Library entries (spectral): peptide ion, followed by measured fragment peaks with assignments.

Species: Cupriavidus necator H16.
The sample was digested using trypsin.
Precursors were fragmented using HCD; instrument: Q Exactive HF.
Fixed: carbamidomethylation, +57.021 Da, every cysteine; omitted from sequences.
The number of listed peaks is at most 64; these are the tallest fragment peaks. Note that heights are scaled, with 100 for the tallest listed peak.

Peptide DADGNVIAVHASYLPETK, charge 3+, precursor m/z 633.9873
136.076 4 immonium Y
141.066 14
147.113 6 y1
159.077 100 a2
171.149 12
172.072 6 internal GN
175.119 4
185.129 4 internal IA
186.124 4
187.071 49 b2
199.144 8
227.103 5 internal PE
230.114 9
230.150 5 y2-H2O
239.066 5
248.161 29 y2
269.089 3
271.140 6 internal GNV
284.088 3 b3-H2O
284.197 4 internal VIA
287.099 18 internal DGN
302.098 12 b3
308.172 6 internal AVH
328.151 5 internal PET
358.172 5
386.167 10 internal DGNV
410.131 4
421.256 5 internal IAVH
428.141 4
456.137 8 b5-NH3
456.243 4 y4-H2O
473.163 5 b5
474.256 42 y4
523.270 23 y9^2
535.809 11
570.288 4
572.232 5 b6
572.285 6
572.803 6 y10^2
581.352 11
587.342 6 y5
608.323 15 y11^2
664.865 32 y12^2
694.437 10
714.398 11 y13^2
742.389 8
750.404 6 y6
771.422 5 y14^2
799.931 15 y15^2
806.416 3
837.436 16 y7
841.507 15
848.934 5 y16-NH3^2
855.473 6
857.444 15 y16^2
908.473 26 y8
969.567 5
1045.532 24 y9
1070.612 16
1125.605 4
1144.600 11 y10
1215.638 17 y11
1240.633 7
1328.723 6 y12
Confidence in the match: 99%

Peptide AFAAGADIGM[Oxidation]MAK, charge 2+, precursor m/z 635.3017
101.071 6
102.055 7
104.053 7 immonium M
110.072 11
115.087 10 internal AA-CO
120.081 52 immonium F
129.102 11 y1-H2O
130.086 4 y1-NH3
136.076 5
143.082 10 internal AA
143.118 5 internal IG-CO
147.113 9 y1
157.134 4
171.113 4 internal IG
173.092 4
173.129 11
175.119 6
185.165 5
191.118 85 a2
200.103 9 internal AAG
201.124 5 y2-NH3
210.997 4
212.103 6
214.119 5
218.150 6 y2
219.113 100 b2
235.119 4
243.145 4
245.129 7
267.117 4
271.140 7 internal AAGA
290.150 67 b3
301.187 7
315.130 6 internal AGAD
329.182 4
333.192 4 a4
349.190 5 y3
361.187 5 b4
373.187 4
408.195 4
471.276 4
489.249 10 b6
496.224 5 y4
522.776 7
553.248 27 y5
602.333 8 y6-CH4SO
608.799 8
664.318 4
666.331 18 y6
672.828 4
717.361 9 b8
738.348 4
781.358 21 y7
788.399 5 y8-CH4SO
789.401 7
845.419 28 y9-CH4SO
852.395 10 y8
853.921 10
909.417 44 y9
916.456 16 y10-CH4SO
941.542 13
980.454 26 y10
987.493 15 y11-CH4SO
1051.491 22 y11
Confidence in the match: 95%

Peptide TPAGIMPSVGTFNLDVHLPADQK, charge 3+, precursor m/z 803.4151
169.097 7 internal PA
171.113 22 a2
185.092 6 internal PS
199.108 22 b2
209.820 6
226.119 14 internal PAG
242.150 12 a3
252.134 8 b3-H2O
257.161 15 y2-H2O
258.145 27 y2-NH3
266.150 7
270.145 19 b3
275.171 28 y2
309.155 5 b4-H2O
311.208 16
327.166 40 b4
339.203 19 internal PAGI
349.187 6
390.198 6 y3
412.184 7 internal PADQ
412.255 29 a5
422.240 15 b5-H2O
440.250 36 b5
470.243 11 internal PAGIM
495.293 10
543.296 7 a6
553.280 20 b6-H2O
558.288 100 y5
571.291 28 b6
671.372 24 y6
777.898 6 y14^2
778.401 6 y14^2+i
808.431 23 y7
827.433 7 y15^2
839.510 5
854.447 6 b9
860.934 5
869.936 6
907.500 16 y8
910.471 7 y17-H2O^2
910.969 11 y17-NH3^2
911.466 14 b10
919.476 64 y17^2
925.962 6
931.453 10
932.468 7
932.992 6
975.985 9 y18-H2O^2
976.486 15 y18-NH3^2
984.995 25 y18^2
994.503 6 b11-H2O
997.509 7
999.522 6
1012.513 7 b11
1022.527 21 y9
1106.064 6
1135.610 9 y10
1167.578 12
1249.655 12 y11
1280.663 26
1396.721 9 y12
1411.703 9
1554.796 13 y14
1563.778 12
Confidence in the match: 99%

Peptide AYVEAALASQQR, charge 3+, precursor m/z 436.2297
101.071 7 immonium Q
102.055 4 immonium E
110.072 9
120.081 7
129.102 7
131.082 4 internal AS-CO
136.076 65 immonium Y
143.082 4 internal AA
143.118 4
147.113 4
157.134 11 internal AL-CO
158.092 11 y1-NH3
159.077 5 internal AS
173.129 6
175.119 25 y1
185.129 8 internal AL
186.087 6
201.087 5 internal EA
201.124 19 internal VE-CO
207.113 62 a2
216.098 5 internal SQ
216.122 4 y3^2
229.118 24 internal VE
235.108 25 b2
235.144 8 internal YV-CO
251.125 4 y4-NH3^2
256.165 5 internal AAL
259.638 9 y4^2
263.139 4 internal YV
272.124 10 internal EAA
286.151 13 y2-NH3
300.155 17 internal VEA
303.178 17 y2
319.111 4
325.150 4
334.176 7 b3
343.161 4
371.193 6 internal VEAA
414.208 7 y3-NH3
431.236 22 y3
442.230 4
463.218 7 b4
488.322 5
489.235 6
501.241 6 y4-NH3
506.225 9
506.262 6 a5
518.268 100 y4
534.257 15 b5
560.271 6
571.294 13 y5-H2O
572.279 4 y5-NH3
573.336 10
577.300 6 a6
589.305 92 y5
605.293 20 b6
684.379 6 y6-H2O
686.422 8
702.389 21 y6
755.418 4 y7-H2O
773.426 10 y7
826.453 5 y8-H2O
844.464 18 y8
973.510 4 y9
Confidence in the match: 99%

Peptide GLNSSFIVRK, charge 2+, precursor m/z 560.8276
84.081 6 immonium K-NH3
86.097 71 immonium L/I
87.056 35 immonium N
102.055 4
120.081 12 immonium F
129.102 5 y1-H2O
130.086 3 y1-NH3
143.118 100 a2
147.113 7 y1
157.061 3
157.134 7
159.113 9
171.113 44 b2
174.088 9 internal NS-CO
175.119 12
184.072 4 internal NS-H2O
185.129 6
187.108 6
202.082 16 internal NS
210.213 7
215.139 16
243.134 24
265.118 5
285.156 16 b3
303.214 14 y2
314.171 18
327.166 6
354.177 3 b4-H2O
372.188 5 b4
390.709 21
402.282 15 y3
418.753 11 y7^2
440.261 6
458.259 4
466.770 8 y8-H2O^2
467.263 11 y8-NH3^2
475.775 37 y8^2
505.244 35
515.367 20 y4
534.342 4
543.310 9
551.822 6 precursor-H2O^2
552.317 13 precursor-NH3^2
562.756 5
591.269 13
621.373 5
626.787 25
641.283 4
641.787 4
662.435 38 y5
682.363 4
683.325 6
683.831 6
697.826 7
708.405 4
718.848 17
747.361 6
749.467 43 y6
783.369 6
822.449 4
829.430 4
836.499 44 y7
933.517 11 y8-NH3
950.542 43 y8
Confidence in the match: 99%